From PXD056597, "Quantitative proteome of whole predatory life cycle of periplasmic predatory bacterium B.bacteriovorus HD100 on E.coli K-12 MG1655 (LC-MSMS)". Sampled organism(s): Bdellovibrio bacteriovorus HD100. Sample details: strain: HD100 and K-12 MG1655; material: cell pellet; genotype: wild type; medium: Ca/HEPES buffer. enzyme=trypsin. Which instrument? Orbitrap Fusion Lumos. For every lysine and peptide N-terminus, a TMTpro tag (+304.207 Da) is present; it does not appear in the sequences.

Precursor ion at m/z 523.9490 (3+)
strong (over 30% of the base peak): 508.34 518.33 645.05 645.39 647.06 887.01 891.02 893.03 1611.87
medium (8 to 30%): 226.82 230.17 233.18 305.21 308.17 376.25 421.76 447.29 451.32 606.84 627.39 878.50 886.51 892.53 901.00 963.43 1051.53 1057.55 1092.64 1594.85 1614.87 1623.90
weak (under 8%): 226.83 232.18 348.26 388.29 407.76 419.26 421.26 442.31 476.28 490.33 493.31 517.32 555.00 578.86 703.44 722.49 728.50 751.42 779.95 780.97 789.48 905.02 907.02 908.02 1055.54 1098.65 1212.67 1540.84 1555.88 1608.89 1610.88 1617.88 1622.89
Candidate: NGQEDDVGK
Estimated probability: 90%
Chemical formula: C53[13C]14H110N14[15N]4O24; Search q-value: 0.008; Taxon: Bdellovibrio bacteriovorus; Measured neutral mass: 1568.825 Da
Ion assignments: 305.21 -> whole tag, 419.26 -> b1, 451.32 -> y1, 476.28 -> b2, 490.33 -> y2-H2O, 508.34 -> y2, 963.43 -> b6